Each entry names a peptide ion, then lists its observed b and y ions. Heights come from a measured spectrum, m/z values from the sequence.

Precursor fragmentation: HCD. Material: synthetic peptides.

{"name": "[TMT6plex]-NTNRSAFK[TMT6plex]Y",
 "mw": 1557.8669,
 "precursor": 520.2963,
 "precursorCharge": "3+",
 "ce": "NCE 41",
 "peak_list": [[182.081, 17, "y1+"], [344.213, 75, "b1+"], [358.206, 31, "b4++"], [401.722, 7, "b5++"], [437.241, 7, "b6++"], [445.261, 57, "b2+"], [500.793, 5, "y6++"], [510.775, 7, "b7++"], [539.339, 100, "y2+"], [557.814, 9, "y7++"], [559.304, 53, "b3+"], [608.338, 13, "y8++"], [686.407, 81, "y3+"], [715.405, 4, "b4+"], [757.445, 57, "y4+"], [844.477, 67, "y5+"], [873.474, 5, "b6+"], [1020.542, 29, "b7+"]]}

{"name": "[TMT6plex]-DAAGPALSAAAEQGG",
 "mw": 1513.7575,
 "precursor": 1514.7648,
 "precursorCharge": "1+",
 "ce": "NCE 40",
 "peak_list": [[261.119, 1, "y3+"], [345.197, 100, "b1+"], [416.234, 85, "b2+"], [487.271, 79, "b3+"], [544.293, 89, "b4+"], [641.346, 33, "b5+"], [712.383, 60, "b6+"], [825.467, 22, "b7+"], [912.499, 18, "b8+"], [983.536, 7, "b9+"], [1054.573, 5, "b10+"], [1125.610, 1, "b11+"]]}

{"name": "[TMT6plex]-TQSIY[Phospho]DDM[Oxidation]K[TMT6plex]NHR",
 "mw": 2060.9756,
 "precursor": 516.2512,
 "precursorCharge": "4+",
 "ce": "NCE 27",
 "peak_list": [[175.119, 5, "y1+"], [310.843, 7, "y5+++"], [312.178, 2, "y2+"], [331.218, 3, "b1+"], [349.185, 5, "y6+++"], [387.527, 3, "y7+++"], [392.243, 2, "y4++"], [426.221, 1, "y3+"], [459.276, 21, "b2+"], [465.761, 5, "y5++"], [468.537, 13, "y8+++"], [506.232, 14, "y9+++"], [523.274, 8, "y6++"], [535.243, 12, "y10+++"], [546.308, 52, "b3+"], [580.788, 19, "y7++"], [629.962, 2, "b11+++"], [659.393, 12, "b4+"], [702.302, 100, "y8++"], [758.844, 12, "y9++"], [802.360, 6, "y10++"], [1017.449, 2, "b6+"]]}

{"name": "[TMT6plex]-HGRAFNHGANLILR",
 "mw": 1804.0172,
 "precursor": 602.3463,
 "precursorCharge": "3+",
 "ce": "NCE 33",
 "peak_list": [[175.119, 100, "y1+"], [288.203, 6, "y2+"], [326.198, 6, "b4++"], [367.229, 6, "b1+"], [447.269, 11, "y8++"], [456.754, 17, "b6++"], [514.371, 6, "y4+"], [525.283, 25, "b7++"], [553.794, 14, "b8++"], [589.312, 15, "b9++"], [628.414, 8, "y5+"], [646.334, 72, "b10++"], [699.451, 8, "y6+"], [702.876, 66, "b11++"], [719.905, 17, "y13++"], [756.473, 45, "y7+"], [759.418, 38, "b12++"], [815.960, 35, "b13++"], [893.532, 12, "y8+"]]}

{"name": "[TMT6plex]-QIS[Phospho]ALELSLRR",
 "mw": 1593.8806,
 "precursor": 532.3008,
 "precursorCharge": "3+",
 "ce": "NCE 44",
 "peak_list": [[166.114, 2, "y2++"], [175.119, 100, "y1+"], [222.656, 3, "y3++"], [266.172, 8, "y4++"], [322.714, 47, "y5++"], [331.220, 2, "y2+"], [358.229, 61, "b1+"], [387.235, 6, "y6++"], [443.777, 4, "y7++"], [444.304, 5, "y3+"], [471.313, 29, "b2+"], [479.296, 5, "y8++"], [531.336, 16, "y4+"], [644.420, 10, "y5+"], [773.463, 6, "y6+"], [886.547, 2, "y7+"]]}

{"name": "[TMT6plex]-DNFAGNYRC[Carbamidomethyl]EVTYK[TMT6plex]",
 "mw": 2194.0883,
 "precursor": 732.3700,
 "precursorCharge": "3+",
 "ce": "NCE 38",
 "peak_list": [[345.197, 100, "b1+"], [376.276, 77, "y1+"], [459.240, 66, "b2+"], [539.339, 47, "y2+"], [584.291, 11, "b8++"], [606.308, 65, "b3+"], [640.387, 55, "y3+"], [674.350, 6, "y8++"], [677.346, 39, "b4+"], [728.827, 12, "b10++"], [734.367, 32, "b5+"], [739.455, 22, "y4+"], [759.882, 5, "y10++"], [795.401, 6, "y11++"], [828.885, 5, "b12++"], [848.410, 42, "b6+"], [868.498, 10, "y5+"], [925.956, 8, "y13++"], [1011.473, 23, "b7+"], [1028.528, 13, "y6+"]]}

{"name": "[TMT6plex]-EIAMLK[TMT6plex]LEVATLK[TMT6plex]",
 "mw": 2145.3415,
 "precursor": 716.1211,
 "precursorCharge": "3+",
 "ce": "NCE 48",
 "peak_list": [[359.213, 100, "b1+"], [376.276, 74, "y1+"], [472.297, 56, "b2+"], [489.360, 19, "y2+"], [543.334, 79, "b3+"], [572.862, 35, "b6++"], [590.407, 21, "y3+"], [629.404, 13, "b7++"], [661.445, 27, "y4+"], [674.374, 56, "b4+"], [693.925, 26, "b8++"], [743.459, 15, "b9++"], [760.513, 12, "y5+"], [778.978, 6, "b10++"], [787.459, 29, "b5+"], [889.556, 9, "y6+"], [1002.640, 9, "y7+"], [1144.716, 5, "b6+"]]}

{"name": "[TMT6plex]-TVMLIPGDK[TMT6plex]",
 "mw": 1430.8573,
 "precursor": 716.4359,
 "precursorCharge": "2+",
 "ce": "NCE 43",
 "peak_list": [[323.192, 1, "y4++"], [331.218, 85, "b1+"], [376.276, 76, "y1+"], [430.286, 77, "b2+"], [548.324, 9, "y3+"], [561.327, 100, "b3+"], [645.377, 72, "y4+"], [674.411, 49, "b4+"], [758.461, 6, "y5+"], [787.495, 9, "b5+"], [871.545, 1, "y6+"], [1002.586, 1, "y7+"]]}

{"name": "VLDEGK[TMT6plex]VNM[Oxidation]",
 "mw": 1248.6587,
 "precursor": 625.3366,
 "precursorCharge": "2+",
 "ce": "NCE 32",
 "peak_list": [[166.053, 57, "y1+"], [213.160, 34, "b2+"], [280.096, 54, "y2+"], [328.187, 25, "b3+"], [379.165, 10, "y3+"], [397.226, 6, "y5++"], [436.258, 8, "b6++"], [461.747, 4, "y6++"], [519.260, 12, "y7++"], [575.802, 7, "y8++"], [736.422, 12, "y4+"], [793.444, 53, "y5+"], [871.509, 73, "b6+"], [922.487, 26, "y6+"], [970.577, 42, "b7+"], [1037.513, 100, "y7+"], [1084.620, 22, "b8+"], [1150.598, 5, "y8+"]]}

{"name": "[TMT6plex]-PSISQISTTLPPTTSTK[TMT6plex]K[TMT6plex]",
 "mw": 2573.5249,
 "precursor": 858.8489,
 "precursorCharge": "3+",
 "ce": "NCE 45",
 "peak_list": [[376.276, 30, "y1+"], [414.255, 38, "b2+"], [417.794, 1, "y3++"], [511.834, 2, "y5++"], [527.339, 42, "b3+"], [562.358, 2, "y6++"], [610.884, 18, "y7++"], [614.371, 36, "b4+"], [659.411, 13, "y8++"], [733.534, 9, "y2+"], [742.430, 100, "b5+"], [766.477, 1, "y10++"], [834.581, 6, "y3+"], [855.514, 25, "b6+"], [921.613, 8, "y4+"], [942.546, 22, "b7+"], [1022.661, 6, "y5+"], [1043.593, 7, "b8+"], [1123.709, 6, "y6+"], [1144.641, 6, "b9+"], [1220.761, 15, "y7+"], [1317.814, 14, "y8+"]]}

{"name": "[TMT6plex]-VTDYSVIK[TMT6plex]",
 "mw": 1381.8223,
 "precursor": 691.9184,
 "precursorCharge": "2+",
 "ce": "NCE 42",
 "peak_list": [[329.239, 42, "b1+"], [376.276, 100, "y1+"], [430.286, 15, "b2+"], [489.360, 41, "y2+"], [545.313, 88, "b3+"], [588.428, 14, "y3+"], [675.460, 19, "y4+"], [708.377, 22, "b4+"], [795.409, 47, "b5+"], [838.524, 17, "y5+"], [894.477, 21, "b6+"], [953.551, 6, "y6+"], [1007.561, 12, "b7+"], [1054.598, 10, "y7+"]]}

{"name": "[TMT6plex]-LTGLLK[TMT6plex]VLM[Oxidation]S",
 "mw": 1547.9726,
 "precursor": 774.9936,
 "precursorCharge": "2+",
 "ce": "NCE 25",
 "peak_list": [[253.085, 9, "y2+"], [366.169, 13, "y3+"], [444.302, 26, "b2+"], [501.323, 8, "b3+"], [542.878, 25, "b6++"], [592.413, 57, "b7++"], [614.407, 17, "b4+"], [648.955, 91, "b8++"], [722.472, 100, "b9++"], [727.492, 23, "b5+"], [822.496, 17, "y5+"], [935.580, 14, "y6+"], [1048.664, 7, "y7+"], [1105.685, 23, "y8+"], [1183.818, 9, "b7+"], [1296.902, 6, "b8+"]]}